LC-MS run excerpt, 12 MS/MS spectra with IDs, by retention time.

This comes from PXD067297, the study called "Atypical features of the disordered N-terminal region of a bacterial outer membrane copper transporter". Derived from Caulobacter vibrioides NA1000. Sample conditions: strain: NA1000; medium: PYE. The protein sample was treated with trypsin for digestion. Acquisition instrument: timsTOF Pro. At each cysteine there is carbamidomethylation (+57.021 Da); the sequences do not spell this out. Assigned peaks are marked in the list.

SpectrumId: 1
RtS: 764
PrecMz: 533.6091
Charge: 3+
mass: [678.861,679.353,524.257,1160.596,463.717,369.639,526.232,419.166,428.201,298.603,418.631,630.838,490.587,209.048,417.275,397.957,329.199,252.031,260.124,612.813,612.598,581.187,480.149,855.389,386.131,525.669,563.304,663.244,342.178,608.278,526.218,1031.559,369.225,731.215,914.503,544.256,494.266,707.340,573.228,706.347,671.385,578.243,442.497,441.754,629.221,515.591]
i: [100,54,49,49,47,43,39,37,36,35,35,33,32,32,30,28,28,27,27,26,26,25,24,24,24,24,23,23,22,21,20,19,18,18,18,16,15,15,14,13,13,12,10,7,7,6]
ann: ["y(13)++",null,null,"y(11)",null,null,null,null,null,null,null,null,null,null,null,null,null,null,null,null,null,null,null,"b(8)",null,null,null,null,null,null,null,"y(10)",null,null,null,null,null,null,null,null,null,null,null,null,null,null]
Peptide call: NQPVETDAAQQAAKK (0.90)
Calculated monoisotopic mass: 1597.8060 Da; Precursor error: -0.3 ppm; Matched intensity: 15%; Bond coverage: 4 of 14; Source protein: Uncharacterized protein (CCNA_03515, A0A0H3CCG4); Location: 2-16; Residues the ladder does not order: N1-Q2, P3-V4, T6-A8, A9-K15

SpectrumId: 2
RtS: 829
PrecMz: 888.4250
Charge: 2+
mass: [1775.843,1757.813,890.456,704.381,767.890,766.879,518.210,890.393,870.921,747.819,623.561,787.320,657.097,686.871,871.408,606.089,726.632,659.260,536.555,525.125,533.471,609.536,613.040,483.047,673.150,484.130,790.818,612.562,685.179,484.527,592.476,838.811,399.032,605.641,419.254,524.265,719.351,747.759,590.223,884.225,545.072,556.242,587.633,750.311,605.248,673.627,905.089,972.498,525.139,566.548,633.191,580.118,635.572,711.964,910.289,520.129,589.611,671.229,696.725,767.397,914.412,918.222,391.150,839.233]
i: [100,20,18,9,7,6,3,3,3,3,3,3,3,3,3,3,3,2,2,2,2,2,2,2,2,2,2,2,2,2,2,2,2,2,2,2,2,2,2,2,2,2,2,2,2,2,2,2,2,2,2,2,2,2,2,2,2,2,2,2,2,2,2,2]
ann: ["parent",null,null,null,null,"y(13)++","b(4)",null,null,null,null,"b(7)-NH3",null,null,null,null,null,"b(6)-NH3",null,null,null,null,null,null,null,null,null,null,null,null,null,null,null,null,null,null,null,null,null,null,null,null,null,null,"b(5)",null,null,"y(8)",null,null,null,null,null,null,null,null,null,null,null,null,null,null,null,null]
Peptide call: QDHHSAQQQDAIIER (0.90)
Calculated monoisotopic mass: 1774.8347 Da; Precursor error: +0.4 ppm; Matched intensity: 43%; Bond coverage: 4 of 14; Source protein: HATPase superfamily protein (CCNA_01083, A0A0H3C7A1); Location: 555-569; Residues the ladder does not order: Q1-D2, A6-Q7, Q8-R15

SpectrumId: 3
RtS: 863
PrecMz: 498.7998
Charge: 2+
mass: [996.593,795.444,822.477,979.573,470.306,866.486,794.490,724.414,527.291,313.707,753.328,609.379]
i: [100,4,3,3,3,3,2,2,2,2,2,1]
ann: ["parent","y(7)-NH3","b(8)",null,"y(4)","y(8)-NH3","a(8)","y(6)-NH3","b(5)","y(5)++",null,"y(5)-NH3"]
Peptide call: LAADRPVVR (0.90)
Calculated monoisotopic mass: 995.5876 Da; Precursor error: -2.6 ppm; Matched intensity: 96%; Bond coverage: 3 of 8; Source protein: dTDP-4-dehydrorhamnose reductase (CCNA_01198, A0A0H3C6R2); Location: 170-178; Residues the ladder does not order: L1-D4, P6-V8

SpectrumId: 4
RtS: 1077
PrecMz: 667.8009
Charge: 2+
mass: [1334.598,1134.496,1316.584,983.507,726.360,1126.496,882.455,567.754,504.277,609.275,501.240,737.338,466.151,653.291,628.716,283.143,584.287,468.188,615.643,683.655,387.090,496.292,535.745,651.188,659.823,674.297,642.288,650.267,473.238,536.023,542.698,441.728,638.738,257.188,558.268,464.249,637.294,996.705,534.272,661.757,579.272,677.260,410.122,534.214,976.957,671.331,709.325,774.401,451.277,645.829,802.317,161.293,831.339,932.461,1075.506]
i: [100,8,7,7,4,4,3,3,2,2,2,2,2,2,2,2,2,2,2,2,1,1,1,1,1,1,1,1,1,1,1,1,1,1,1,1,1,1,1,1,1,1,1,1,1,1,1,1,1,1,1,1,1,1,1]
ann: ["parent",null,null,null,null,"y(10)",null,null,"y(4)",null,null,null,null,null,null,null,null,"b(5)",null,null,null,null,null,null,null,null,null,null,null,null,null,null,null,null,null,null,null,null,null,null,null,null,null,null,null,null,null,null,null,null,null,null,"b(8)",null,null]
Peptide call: HADGSTFDEVTR (0.90)
Calculated monoisotopic mass: 1333.5899 Da; Precursor error: -2.0 ppm; Matched intensity: 54%; Bond coverage: 3 of 11; Source protein: Methylcrotonyl-CoA carboxylase biotin-containing subunit (CCNA_02250, A0A0H3C9X8); Location: 533-544; Residues the ladder does not order: H1-A2, D3-S5, T6-D8, E9-R12

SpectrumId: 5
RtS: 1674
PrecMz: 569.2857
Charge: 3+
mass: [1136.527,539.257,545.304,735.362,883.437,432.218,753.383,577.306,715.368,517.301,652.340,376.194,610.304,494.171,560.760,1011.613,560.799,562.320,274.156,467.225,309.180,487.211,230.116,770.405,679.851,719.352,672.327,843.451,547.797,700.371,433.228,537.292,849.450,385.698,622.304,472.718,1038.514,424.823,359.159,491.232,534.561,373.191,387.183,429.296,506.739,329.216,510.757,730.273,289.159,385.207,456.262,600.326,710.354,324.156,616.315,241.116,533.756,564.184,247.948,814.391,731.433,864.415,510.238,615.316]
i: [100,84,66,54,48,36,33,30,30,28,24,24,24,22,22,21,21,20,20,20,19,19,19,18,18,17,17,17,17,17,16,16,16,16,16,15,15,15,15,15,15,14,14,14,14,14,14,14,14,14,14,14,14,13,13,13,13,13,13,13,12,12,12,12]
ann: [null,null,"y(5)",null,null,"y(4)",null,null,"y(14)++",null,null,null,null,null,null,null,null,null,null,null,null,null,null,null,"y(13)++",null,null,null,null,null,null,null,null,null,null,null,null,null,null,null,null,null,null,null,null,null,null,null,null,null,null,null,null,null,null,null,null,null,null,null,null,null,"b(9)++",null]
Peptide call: FEAEKVEADAALGEAR (0.90)
Calculated monoisotopic mass: 1704.8319 Da; Precursor error: +2.0 ppm; Matched intensity: 12%; Bond coverage: 5 of 15; Source protein: Chromosome partition protein Smc (smc, B8GZ28); Location: 713-728; Residues the ladder does not order: F1-E2, E4-D9, G13-R16
Probably mixed in: VGVETLYSGGR (2+), giving y(4) 376.19, b(4) 385.21, y(5) 539.26, y(6) 652.34, y(10) 1038.51

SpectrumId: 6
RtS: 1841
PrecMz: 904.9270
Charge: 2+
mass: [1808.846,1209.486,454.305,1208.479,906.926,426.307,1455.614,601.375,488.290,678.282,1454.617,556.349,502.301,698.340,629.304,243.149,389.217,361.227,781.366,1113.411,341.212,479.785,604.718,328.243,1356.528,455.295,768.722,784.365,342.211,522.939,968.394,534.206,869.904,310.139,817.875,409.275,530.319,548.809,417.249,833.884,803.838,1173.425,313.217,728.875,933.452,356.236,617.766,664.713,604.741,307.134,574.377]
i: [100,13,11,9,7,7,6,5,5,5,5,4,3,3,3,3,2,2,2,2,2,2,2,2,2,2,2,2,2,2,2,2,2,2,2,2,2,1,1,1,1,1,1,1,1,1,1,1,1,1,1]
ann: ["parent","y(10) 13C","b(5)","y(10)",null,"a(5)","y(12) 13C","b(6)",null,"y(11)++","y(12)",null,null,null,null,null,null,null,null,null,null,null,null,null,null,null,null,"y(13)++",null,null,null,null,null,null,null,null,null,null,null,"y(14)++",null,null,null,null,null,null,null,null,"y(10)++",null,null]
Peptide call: AAVIVFPGSNCDRDCK (0.90)
Calculated monoisotopic mass: 1807.8345 Da; Precursor error: +2.7 ppm; Matched intensity: 67%; Bond coverage: 5 of 15; Source protein: Phosphoribosylformylglycinamidine synthase subunit PurQ (purQ, Q9A5F3); Location: 3-18; Residues the ladder does not order: P7-K16

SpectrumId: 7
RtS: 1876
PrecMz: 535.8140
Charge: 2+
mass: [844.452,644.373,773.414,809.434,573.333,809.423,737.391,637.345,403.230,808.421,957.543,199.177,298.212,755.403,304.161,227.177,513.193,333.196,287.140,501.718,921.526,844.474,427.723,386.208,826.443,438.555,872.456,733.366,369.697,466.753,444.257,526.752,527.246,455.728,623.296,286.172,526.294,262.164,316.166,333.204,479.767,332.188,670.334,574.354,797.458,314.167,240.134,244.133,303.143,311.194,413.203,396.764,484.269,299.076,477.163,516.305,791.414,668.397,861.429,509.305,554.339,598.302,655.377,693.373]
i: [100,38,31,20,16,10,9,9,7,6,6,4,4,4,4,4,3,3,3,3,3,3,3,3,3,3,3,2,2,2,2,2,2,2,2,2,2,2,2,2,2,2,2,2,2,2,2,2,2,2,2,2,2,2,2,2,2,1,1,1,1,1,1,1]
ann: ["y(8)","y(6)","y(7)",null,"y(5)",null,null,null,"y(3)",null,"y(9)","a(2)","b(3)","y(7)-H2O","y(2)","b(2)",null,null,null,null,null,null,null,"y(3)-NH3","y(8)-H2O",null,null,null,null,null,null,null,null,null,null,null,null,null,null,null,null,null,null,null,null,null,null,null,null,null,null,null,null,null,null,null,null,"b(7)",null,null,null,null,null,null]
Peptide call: LLAEAGLVER (0.99)
Calculated monoisotopic mass: 1069.6132 Da; Precursor error: +0.3 ppm; Matched intensity: 61%; Bond coverage: 7 of 9; Source protein: ArsR family/SAM-dependent transcriptional regulator (CCNA_02225, A0A0H3C9V6); Location: 54-63; Residues the ladder does not order: G6-L7, E9-R10

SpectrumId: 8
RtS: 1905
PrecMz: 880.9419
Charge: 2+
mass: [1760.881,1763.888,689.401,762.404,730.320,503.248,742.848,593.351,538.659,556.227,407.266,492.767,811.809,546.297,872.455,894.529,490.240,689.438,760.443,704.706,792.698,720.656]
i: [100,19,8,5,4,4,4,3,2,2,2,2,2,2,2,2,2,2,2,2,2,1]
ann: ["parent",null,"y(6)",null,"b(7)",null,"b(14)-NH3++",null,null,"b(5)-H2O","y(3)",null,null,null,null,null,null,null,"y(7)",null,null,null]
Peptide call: ETVEDGVDRAPNAFLK (0.90)
Calculated monoisotopic mass: 1759.8741 Da; Precursor error: -2.7 ppm; Matched intensity: 71%; Bond coverage: 4 of 15; Source protein: NAD/NADH-dependent eicosanoid dehydrogenase (CCNA_02095, A0A0H3C864); Location: 311-326; Residues the ladder does not order: E1-V7, D8-R9, P11-A13, F14-K16

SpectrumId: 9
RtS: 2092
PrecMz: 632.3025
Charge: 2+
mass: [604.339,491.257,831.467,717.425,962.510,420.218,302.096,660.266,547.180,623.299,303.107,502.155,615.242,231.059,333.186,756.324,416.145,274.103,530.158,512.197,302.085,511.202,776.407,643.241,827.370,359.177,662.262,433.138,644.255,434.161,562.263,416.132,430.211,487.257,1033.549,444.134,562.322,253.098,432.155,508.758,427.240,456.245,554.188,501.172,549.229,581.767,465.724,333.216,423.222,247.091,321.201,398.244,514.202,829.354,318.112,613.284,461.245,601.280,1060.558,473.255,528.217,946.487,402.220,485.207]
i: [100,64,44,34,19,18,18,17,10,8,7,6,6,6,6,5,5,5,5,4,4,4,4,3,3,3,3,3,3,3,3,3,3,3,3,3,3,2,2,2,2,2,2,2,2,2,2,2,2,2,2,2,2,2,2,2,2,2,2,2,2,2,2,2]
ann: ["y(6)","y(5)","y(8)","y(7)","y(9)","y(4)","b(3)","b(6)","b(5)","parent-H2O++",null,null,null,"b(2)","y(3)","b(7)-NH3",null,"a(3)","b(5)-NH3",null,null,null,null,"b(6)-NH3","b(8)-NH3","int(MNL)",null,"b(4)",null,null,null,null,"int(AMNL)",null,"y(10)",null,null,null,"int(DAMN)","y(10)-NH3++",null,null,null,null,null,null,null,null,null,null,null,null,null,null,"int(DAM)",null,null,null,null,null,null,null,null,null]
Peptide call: DDAMNLIASSAR (0.99)
Calculated monoisotopic mass: 1262.5925 Da; Precursor error: -1.6 ppm; Matched intensity: 78%; Bond coverage: 8 of 11; Source protein: Histidine phosphotransferase ChpT (chpT, A0A0H3CDR5); Location: 59-70; Residues the ladder does not order: S10-R12

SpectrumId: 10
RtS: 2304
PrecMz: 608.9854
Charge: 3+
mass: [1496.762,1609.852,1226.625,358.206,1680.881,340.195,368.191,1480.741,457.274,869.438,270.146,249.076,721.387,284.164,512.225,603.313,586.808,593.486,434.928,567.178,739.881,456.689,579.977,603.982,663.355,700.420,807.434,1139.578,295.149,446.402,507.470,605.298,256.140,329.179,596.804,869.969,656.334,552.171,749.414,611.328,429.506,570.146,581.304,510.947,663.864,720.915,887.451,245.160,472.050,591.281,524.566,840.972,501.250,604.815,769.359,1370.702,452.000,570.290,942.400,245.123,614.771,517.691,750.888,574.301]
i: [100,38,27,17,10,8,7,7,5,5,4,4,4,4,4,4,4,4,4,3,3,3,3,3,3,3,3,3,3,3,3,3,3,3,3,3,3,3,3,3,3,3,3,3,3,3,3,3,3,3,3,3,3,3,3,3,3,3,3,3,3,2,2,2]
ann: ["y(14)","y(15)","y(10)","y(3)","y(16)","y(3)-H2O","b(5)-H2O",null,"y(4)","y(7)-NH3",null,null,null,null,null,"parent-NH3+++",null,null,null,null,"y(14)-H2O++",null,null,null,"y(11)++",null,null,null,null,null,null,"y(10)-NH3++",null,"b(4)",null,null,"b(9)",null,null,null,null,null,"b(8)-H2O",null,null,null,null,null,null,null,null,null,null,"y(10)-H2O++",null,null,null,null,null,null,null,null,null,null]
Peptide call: SGALGGGVGPWWDKVPNK (0.90)
Calculated monoisotopic mass: 1823.9319 Da; Precursor error: +1.4 ppm; Matched intensity: 62%; Bond coverage: 8 of 17; Source protein: 2,3,4,5-tetrahydropyridine-2,6-dicarboxylate N-succinyltransferase (dapD, Q9ABE7); Location: 76-93; Residues the ladder does not order: S1-G2, P10-K14, P16-K18

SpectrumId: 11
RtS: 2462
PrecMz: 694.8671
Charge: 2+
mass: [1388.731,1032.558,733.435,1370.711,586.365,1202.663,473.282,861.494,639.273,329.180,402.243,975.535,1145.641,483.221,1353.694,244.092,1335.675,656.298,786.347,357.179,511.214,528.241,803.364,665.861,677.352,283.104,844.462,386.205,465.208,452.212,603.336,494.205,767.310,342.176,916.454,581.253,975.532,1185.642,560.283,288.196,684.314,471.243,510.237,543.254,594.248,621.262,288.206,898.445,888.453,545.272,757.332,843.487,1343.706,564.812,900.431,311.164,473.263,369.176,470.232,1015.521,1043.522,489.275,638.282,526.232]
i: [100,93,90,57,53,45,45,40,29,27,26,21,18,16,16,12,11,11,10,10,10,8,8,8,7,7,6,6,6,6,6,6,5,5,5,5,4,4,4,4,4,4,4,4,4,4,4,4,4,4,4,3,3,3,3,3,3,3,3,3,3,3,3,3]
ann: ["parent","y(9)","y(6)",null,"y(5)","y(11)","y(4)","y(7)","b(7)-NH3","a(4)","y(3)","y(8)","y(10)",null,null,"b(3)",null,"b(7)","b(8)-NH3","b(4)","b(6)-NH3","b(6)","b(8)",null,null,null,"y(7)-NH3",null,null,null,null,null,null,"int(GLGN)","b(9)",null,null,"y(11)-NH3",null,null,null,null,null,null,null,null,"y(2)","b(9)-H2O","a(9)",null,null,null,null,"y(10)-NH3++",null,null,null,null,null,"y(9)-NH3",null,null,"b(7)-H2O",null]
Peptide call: GEGLGNQFLANIR (0.99)
Calculated monoisotopic mass: 1387.7208 Da; Precursor error: -0.8 ppm; Matched intensity: 75%; Bond coverage: 10 of 12; Source protein: Ribosome-binding ATPase YchF (ychF, A0A0H3C709); Location: 84-96; Residues the ladder does not order: G1-E2, I12-R13

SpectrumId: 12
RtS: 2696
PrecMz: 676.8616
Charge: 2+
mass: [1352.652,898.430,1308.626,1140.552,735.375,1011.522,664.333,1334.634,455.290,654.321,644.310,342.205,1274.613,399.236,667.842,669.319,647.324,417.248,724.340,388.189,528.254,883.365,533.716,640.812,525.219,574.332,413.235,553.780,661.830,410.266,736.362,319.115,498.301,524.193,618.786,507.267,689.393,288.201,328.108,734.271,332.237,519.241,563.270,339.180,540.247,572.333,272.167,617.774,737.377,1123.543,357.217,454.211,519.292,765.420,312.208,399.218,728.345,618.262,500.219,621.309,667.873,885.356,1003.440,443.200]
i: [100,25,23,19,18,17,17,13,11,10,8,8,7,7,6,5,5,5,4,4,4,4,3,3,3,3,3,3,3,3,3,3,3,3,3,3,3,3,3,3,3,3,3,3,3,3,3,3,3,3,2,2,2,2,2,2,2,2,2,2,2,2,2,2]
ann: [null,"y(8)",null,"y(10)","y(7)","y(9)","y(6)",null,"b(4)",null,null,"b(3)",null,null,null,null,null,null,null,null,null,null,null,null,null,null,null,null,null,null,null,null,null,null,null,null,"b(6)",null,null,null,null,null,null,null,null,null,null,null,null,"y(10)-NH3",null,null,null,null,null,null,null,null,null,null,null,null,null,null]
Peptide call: VLELYASMDALK (0.90)
Calculated monoisotopic mass: 1351.7057 Da; Precursor error: +2.1 ppm; Matched intensity: 28%; Bond coverage: 5 of 11; Source protein: ABM family monooxygenase (CCNA_02216, A0A0H3CA45); Location: 53-64; Residues the ladder does not order: V1-L2, S7-K12